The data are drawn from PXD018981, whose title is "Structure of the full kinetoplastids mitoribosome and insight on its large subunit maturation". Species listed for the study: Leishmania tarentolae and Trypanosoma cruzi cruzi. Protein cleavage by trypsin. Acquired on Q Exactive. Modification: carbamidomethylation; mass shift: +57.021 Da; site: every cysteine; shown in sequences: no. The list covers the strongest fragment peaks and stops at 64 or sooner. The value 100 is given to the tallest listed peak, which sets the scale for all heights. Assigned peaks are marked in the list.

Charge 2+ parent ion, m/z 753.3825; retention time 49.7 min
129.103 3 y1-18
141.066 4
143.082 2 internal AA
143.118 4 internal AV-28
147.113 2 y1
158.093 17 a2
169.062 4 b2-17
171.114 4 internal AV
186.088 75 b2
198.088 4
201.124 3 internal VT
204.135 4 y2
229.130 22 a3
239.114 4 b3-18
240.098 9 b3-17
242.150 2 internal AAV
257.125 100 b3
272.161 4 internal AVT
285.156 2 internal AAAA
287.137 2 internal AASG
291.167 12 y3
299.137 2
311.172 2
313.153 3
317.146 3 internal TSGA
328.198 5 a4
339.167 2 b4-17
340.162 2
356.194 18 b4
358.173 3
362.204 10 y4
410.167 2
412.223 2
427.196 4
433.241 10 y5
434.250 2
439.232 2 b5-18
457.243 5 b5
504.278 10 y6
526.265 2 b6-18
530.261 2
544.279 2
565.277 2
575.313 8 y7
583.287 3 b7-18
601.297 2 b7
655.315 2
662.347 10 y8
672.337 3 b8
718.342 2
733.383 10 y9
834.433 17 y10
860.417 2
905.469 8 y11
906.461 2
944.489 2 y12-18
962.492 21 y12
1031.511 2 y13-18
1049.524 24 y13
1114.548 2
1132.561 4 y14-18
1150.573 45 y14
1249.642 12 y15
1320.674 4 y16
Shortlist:
* NAAVTSGATASAAAASGK (confidence 0.99)
Backbone bonds with an ion: 16 of 17
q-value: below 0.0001
Source protein: Uncharacterized protein (LtaPh_1513400, A0A640KIL4)
Protein's organism: Leishmania tarentolae
Precursor neutral mass: 1504.750 Da